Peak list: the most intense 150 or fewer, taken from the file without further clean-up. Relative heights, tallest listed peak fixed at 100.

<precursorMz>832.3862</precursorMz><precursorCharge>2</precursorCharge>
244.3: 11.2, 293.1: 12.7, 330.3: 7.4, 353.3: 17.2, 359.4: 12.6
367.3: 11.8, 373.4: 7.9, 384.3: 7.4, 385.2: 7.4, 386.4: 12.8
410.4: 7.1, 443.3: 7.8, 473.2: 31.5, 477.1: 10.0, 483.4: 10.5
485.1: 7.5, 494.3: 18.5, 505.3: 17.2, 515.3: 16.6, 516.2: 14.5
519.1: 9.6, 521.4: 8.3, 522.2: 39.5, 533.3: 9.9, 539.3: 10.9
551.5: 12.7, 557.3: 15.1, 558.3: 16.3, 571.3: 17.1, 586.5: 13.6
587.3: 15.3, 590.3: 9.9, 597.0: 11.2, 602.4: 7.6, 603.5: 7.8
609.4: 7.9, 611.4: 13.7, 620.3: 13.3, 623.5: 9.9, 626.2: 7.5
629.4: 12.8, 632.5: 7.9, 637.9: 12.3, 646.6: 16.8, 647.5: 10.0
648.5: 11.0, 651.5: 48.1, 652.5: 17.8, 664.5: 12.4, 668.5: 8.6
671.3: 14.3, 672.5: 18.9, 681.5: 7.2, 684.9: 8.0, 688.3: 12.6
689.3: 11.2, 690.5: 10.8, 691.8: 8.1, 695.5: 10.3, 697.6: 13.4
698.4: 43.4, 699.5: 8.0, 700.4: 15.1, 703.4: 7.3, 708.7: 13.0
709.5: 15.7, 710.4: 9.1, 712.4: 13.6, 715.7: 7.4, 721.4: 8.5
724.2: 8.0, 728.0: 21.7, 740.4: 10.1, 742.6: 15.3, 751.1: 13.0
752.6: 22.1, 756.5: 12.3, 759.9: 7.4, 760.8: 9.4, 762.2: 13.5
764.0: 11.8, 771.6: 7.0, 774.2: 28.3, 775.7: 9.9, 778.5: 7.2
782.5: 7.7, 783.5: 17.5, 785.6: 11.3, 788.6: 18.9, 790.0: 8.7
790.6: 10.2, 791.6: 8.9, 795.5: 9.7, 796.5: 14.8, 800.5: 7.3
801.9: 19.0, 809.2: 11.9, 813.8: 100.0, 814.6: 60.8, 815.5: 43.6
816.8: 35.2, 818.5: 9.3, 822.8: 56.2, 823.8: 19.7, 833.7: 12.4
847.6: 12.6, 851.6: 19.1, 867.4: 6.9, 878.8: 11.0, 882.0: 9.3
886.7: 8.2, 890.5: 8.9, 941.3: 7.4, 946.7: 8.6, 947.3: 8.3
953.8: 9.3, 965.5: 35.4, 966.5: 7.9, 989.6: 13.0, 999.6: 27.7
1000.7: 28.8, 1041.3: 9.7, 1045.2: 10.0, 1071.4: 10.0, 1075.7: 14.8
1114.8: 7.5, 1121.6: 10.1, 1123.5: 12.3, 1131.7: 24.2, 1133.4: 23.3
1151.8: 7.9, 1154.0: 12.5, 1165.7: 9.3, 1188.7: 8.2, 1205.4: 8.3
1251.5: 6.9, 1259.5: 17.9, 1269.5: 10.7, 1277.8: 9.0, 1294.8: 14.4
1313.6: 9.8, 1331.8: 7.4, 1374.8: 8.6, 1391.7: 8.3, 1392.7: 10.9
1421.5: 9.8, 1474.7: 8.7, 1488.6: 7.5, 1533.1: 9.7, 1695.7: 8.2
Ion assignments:
* 385.2 = y3
* 698.4 = y6
* 813.8 = y7
* 999.6 = y8
* 759.9 = y12++
* 788.6 = y13++
* 533.3 = b5
* 664.5 = b6
* 965.5 = b8
* 1391.7 = b12
* 1488.6 = b13
* 367.3 = y3-H2O
* 681.5 = y6-NH3
* 353.3 = b4-NH3
* 515.3 = b5-H2O
* 505.3 = a5
* 822.8 = p-H2O++
* 699.5 = y6 M+1
* 814.6 = y7 M+1
* 966.5 = b8 M+1
Sequence: SGPQYMWDPDTLPR at M+1, likely

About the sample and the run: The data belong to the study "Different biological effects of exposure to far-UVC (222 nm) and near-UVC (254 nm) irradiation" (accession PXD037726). Organism(s): Homo sapiens. Conditions of this sample: strain: reconstructed human skin (full-thickness, in vitro); material: epidermis; treatment: unirradiated control; time: 0 hour. Proteolytic enzyme: trypsin. Instrument = LTQ Orbitrap Velos; fragmentation = CID. Fragment masses are of low resolution, good to about 0.5 m/z.